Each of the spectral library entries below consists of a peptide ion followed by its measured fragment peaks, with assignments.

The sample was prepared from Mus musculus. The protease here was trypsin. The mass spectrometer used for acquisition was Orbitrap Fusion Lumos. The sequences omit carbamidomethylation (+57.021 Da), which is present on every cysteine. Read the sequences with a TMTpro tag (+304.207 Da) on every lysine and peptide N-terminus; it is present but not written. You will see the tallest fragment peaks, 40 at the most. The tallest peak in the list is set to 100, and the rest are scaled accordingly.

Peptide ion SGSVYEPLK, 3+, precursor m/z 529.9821
- 102.06 22 E immonium
- 110.07 33
- 120.08 36
- 136.08 77 Y immonium
- 152.98 6
- 158.09 7
- 159.09 12
- 173.13 9
- 175.12 16
- 183.15 9
- 230.17 17
- 279.04 5
- 304.21 19
- 377.31 6
- 389.30 35
- 409.22 7
- 417.30 100
- 418.31 11
- 451.32 65 y1
- 486.30 10
- 502.39 9
- 508.31 7 a3
- 536.30 26 b3
- 564.40 22 y2
- 607.38 10 a4
- 635.37 36 b4
- 661.46 32 y3
- 720.87 7
- 766.40 6
- 798.43 9 b5
Match confidence: near certain

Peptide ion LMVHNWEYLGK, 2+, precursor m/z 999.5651
- 110.07 21 H immonium
- 230.17 32
- 252.11 13 internal HN
- 301.13 6 internal NW
- 305.22 28 cleaved tag
- 368.18 6 internal MVH
- 390.31 21 a1
- 418.30 69 b1
- 430.17 6 internal NWE
- 438.19 6 internal HNW
- 451.32 19 y1
- 508.34 44 y2
- 521.35 8 a2
- 549.34 100 b2
- 567.23 7 internal HNWE
- 620.42 16 a3
- 621.43 23 y3
- 648.41 80 b3
- 666.30 5
- 730.30 8
- 757.48 22 a4
- 784.49 32 y4
- 785.47 35 b4
- 843.39 6
- 871.52 10 a5
- 899.51 37 b5
- 913.53 17 y5
- 1057.59 10 a6
- 1058.55 8
- 1085.59 12 b6
- 1099.62 18 y6
- 1186.65 7 a7
- 1195.60 7
- 1197.62 6 b7-NH3
- 1213.66 15 y7
- 1214.64 30 b7
- 1349.71 8 a8
- 1350.70 13
- 1377.70 12 b8
- 1490.78 7 b9
Match confidence: near certain

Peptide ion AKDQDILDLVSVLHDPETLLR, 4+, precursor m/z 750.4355
- 110.07 27 H immonium
- 136.08 4
- 175.12 8 y1
- 229.12 4 internal DI
- 230.17 6
- 233.13 4
- 253.09 12 internal HD
- 366.18 4 internal LHD
- 404.78 4 b2^2+
- 451.32 11
- 462.30 8 b3^2+
- 490.76 6 y8^2+
- 502.34 6 y4
- 522.36 5
- 526.32 6 b4^2+
- 532.30 4
- 583.34 6
- 583.84 49 b5^2+
- 598.39 5
- 637.39 9
- 639.88 4
- 640.38 26 b6^2+
- 662.35 20
- 696.92 13 b7^2+
- 700.05 5
- 723.73 4
- 728.43 100 y6
- 746.73 8
- 753.94 10
- 754.44 92 b8^2+
- 810.98 25 b9^2+
- 843.46 18 y7
- 860.51 8 b10^2+
- 895.03 19 b11-H2O^2+
- 904.04 4
- 904.53 4
- 980.52 18 y8
- 1093.60 10 y9
- 1279.71 10 y11
- 1352.75 4
Match confidence: near certain

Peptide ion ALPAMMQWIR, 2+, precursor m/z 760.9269
- 101.07 5 Q immonium
- 104.05 13 M immonium
- 159.09 14 W immonium
- 169.10 7 internal PA
- 175.12 30 y1
- 230.17 9
- 271.18 5 y2-NH3
- 288.20 5 y2
- 300.14 11 internal PAM
- 305.22 10 cleaved tag
- 348.26 12 a1
- 376.25 41 b1
- 391.15 5 internal MMQ
- 431.18 5 internal PAMM
- 448.21 6
- 451.32 5
- 457.26 6 y3-NH3
- 461.34 5 a2
- 489.34 24 b2
- 559.24 15 internal PAMMQ
- 602.34 5 y4
- 657.43 20 b4
- 733.39 5 y5
- 745.32 8 internal PAMMQW
- 788.47 19 b5
- 858.40 7
- 919.51 6 b6
- 1015.49 9 y8-NH3
- 1032.51 40 y8
- 1033.53 9
- 1047.57 7 b7
- 1145.60 14 y9
- 1216.65 5
- 1291.69 11
- 1347.70 11
- 1348.69 16
- 1359.71 23
- 1364.73 67
- 1365.73 100
- 1392.72 5
Match confidence: near certain

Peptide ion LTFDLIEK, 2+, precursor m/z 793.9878
- 101.13 18
- 110.07 21
- 120.08 23 F immonium
- 183.15 25
- 198.61 16
- 230.17 51
- 240.55 17
- 305.22 27 cleaved tag
- 364.15 24 internal TFD
- 366.19 16
- 388.30 18
- 390.30 24 a1
- 418.30 49 b1
- 451.32 58 y1
- 519.35 31 b2
- 580.36 54 y2
- 693.45 41 y3
- 781.45 100 b4
- 806.54 24 y4
- 894.52 31 b5
- 1431.86 31
- 1432.88 20
Match confidence: near certain